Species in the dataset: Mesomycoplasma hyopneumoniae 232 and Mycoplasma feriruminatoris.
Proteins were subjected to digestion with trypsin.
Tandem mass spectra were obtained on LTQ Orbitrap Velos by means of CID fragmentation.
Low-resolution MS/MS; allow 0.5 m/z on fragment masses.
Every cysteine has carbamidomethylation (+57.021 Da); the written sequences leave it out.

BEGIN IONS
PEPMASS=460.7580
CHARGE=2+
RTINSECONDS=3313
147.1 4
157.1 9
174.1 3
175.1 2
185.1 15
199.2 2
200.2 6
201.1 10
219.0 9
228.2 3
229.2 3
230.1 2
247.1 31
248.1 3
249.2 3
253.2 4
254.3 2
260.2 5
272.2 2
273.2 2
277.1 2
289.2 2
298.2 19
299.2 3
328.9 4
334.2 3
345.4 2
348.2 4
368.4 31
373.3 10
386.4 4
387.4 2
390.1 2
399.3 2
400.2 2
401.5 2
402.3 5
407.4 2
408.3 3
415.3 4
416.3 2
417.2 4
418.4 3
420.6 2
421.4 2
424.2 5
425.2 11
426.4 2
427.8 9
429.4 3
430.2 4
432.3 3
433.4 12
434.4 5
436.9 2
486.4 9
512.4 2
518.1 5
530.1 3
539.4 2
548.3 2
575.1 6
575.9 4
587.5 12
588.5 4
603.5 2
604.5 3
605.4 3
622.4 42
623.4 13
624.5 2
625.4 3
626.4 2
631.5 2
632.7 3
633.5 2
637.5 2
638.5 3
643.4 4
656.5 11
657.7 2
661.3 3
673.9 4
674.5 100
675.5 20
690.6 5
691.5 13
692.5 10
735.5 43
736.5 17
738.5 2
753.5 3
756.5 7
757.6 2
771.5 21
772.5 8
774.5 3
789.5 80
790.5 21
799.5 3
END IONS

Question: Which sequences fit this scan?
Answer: MDSTILIK (confidence 99%)

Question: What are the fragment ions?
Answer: 147.1 -> y1 | 219.0 -> a2 | 247.1 -> b2 | 260.2 -> y2 | 334.2 -> b3 | 373.3 -> y3 | 417.2 -> b4-H2O | 486.4 -> y4 | 548.3 -> b5 | 587.5 -> y5 | 588.5 -> y5 13C | 643.4 -> b6-H2O | 656.5 -> y6-H2O | 657.7 -> y6-H2O 13C | 661.3 -> b6 | 674.5 -> y6 | 675.5 -> y6 13C | 756.5 -> b7-H2O | 757.6 -> b7-H2O 13C | 771.5 -> y7-H2O | 774.5 -> b7 | 789.5 -> y7 | 790.5 -> y7 13C

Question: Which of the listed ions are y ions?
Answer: y1, y2, y3, y4, y5, y6 and y7.

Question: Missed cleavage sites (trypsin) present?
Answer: It has none.